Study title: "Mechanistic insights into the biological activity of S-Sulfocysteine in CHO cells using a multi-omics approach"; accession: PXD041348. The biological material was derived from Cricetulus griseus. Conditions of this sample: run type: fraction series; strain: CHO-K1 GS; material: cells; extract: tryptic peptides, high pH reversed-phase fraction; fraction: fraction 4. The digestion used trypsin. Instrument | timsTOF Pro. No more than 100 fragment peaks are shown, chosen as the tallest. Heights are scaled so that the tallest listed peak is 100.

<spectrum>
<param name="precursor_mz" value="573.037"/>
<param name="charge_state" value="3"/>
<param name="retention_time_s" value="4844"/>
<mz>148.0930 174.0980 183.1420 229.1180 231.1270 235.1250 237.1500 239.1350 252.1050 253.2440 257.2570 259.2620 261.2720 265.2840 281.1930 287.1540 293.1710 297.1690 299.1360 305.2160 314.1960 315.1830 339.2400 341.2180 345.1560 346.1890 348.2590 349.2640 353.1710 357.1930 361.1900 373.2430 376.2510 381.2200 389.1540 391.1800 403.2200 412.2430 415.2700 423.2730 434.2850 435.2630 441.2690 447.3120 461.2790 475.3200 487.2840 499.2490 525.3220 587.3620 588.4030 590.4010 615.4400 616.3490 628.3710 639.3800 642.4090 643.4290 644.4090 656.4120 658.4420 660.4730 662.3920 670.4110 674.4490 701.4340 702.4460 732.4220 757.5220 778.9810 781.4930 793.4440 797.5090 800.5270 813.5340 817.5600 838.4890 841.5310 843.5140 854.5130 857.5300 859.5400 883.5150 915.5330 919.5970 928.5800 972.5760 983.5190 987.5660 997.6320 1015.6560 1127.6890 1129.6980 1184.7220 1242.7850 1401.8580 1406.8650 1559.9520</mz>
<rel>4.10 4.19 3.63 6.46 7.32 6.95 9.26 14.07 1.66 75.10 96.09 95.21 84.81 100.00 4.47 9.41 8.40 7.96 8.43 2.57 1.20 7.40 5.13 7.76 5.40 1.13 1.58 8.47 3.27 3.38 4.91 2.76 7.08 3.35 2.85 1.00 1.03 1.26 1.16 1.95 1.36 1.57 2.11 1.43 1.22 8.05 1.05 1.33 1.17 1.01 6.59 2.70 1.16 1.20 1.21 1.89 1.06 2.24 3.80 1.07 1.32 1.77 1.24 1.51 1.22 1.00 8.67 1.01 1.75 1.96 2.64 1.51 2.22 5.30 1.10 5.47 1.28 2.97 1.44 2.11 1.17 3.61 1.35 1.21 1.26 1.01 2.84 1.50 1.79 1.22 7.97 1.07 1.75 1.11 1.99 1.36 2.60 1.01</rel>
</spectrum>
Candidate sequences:
1. [+304.2071]-AVLNPTPIK[+304.2071]R 90%
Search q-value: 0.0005
Residues the ladder does not order: P5-T6, P7-R10
Peak labels: 305.2160 intact tag, 348.2590 a1, 376.2510 b1, 475.3200 b2, 588.4030 b3, 674.4490 a4, 702.4460 b4, 781.4930 b5-H2O, 800.5270 y4-NH3, 817.5600 y4, 883.5150 b6-NH3, 1015.6560 y6, 1129.6980 y7, 1242.7850 y8